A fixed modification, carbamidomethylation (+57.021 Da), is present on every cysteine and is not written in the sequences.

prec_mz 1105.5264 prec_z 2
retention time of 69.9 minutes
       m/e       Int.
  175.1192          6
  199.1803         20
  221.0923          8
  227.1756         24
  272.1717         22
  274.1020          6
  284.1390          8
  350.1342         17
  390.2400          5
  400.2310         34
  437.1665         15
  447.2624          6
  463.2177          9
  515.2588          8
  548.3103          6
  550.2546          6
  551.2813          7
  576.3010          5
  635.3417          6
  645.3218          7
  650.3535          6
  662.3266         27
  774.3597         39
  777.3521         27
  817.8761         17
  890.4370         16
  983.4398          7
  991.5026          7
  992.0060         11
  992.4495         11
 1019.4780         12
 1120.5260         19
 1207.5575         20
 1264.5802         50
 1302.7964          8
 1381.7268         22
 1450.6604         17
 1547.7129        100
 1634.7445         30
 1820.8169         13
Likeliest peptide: LLYGESPWGSTEIDFDQPR
Match confidence: near certain, 99%
Could also be: none in contention
Calculated mass: 2209.0328 Da; Share of listed intensity explained: 88%; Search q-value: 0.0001; Protein: Acetyl-CoA carboxylase (PSYICH_LOCUS350, A0A9P0CJ11); Species: Psylliodes chrysocephalus; Measured neutral mass: 2209.038 Da
Marked peaks: 175.12 y1; 199.18 a2; 221.09 internal YG; 227.18 b2; 272.17 y2; 274.10 internal GES; 284.14 internal PW; 350.13 internal YGE; 390.24 b3; 400.23 y3; 437.17 internal YGES; 447.26 b4; 463.22 internal LYGE; 515.26 y4; 548.31 a5; 576.30 b5; 645.32 b6-H2O; 662.33 y5; 774.36 y13^2; 777.35 y6; 817.88 y14^2; 890.44 y7; 983.44 y17-H2O^2; 1019.48 y8; 1120.53 y9; 1207.56 y10; 1264.58 y11; 1450.66 y12; 1547.71 y13; 1634.74 y14; 1820.82 y16

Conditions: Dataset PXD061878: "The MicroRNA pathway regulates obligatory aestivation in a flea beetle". Derived from Psylliodes chrysocephalus. Sample conditions: material: whole body, adult females (pool of 4). The proteins were cleaved with trypsin. Fragmentation by HCD; spectra measured on Q Exactive.